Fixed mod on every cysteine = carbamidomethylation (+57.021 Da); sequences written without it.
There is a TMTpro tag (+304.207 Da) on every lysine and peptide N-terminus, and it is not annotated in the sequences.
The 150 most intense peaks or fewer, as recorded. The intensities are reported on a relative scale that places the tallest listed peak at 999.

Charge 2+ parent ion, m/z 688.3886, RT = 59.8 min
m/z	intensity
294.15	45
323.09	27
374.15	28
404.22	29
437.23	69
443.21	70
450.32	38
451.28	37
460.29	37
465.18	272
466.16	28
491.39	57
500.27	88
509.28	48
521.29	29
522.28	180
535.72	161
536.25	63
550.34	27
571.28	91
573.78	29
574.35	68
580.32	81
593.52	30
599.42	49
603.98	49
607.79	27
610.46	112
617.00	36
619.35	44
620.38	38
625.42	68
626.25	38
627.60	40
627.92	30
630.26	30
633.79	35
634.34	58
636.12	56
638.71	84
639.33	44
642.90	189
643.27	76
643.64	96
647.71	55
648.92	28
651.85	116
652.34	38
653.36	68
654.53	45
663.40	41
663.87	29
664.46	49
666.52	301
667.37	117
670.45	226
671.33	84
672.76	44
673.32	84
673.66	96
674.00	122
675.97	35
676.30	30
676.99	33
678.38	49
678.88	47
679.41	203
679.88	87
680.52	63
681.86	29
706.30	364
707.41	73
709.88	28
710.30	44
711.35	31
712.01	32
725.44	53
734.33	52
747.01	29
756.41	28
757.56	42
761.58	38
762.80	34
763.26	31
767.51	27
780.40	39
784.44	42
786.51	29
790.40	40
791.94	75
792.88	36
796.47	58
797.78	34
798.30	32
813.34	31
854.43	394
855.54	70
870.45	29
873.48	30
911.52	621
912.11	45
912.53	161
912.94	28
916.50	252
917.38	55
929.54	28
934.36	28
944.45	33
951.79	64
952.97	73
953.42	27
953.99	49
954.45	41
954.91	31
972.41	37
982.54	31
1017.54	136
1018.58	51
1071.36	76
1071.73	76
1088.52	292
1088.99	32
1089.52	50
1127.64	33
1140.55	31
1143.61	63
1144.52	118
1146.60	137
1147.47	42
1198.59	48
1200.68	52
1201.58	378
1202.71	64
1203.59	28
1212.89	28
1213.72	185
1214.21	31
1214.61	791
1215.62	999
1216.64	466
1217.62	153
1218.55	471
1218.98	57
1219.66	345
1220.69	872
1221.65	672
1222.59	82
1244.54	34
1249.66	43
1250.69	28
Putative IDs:
#1 CGPSPLTAIR (very high)
Mods: only the fixed ones; Intensity explained: 26%; Bonds covered: 8 of 9; Neutral mass: 1374.763 Da; Specificity: one end was not made by the enzyme
Fragment annotation: 460.29 y4 | 670.45 y6 | 854.43 y8 | 911.52 y9 | 465.18 b1 | 522.28 b2 | 619.35 b3 | 706.30 b4 | 916.50 b6 | 1017.54 b7 | 1088.52 b8 | 1201.58 b9 | 443.21 y4-NH3 | 652.34 y6-H2O | 653.36 y6-NH3 | 437.23 a1 | 679.41 p-H2O 2+ | 466.16 b1 iso1 | 671.33 y6 iso1 | 707.41 b4 iso1 | 855.54 y8 iso1 | 917.38 b6 iso1 | 1018.58 b7 iso1 | 1202.71 b9 iso1

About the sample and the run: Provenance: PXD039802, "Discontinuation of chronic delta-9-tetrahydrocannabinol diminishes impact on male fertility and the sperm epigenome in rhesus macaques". The sample was sourced from Macaca mulatta. Experimental condition: run type: fraction series; material: seminal fluid; mixed conditions: pre-THC, moderate THC, heavy THC and post-discontinuation samples plus pooled reference. The peptides come from proteins digested with trypsin. Analysis was carried out on Orbitrap Fusion. Fragment tolerance: 0.5 m/z.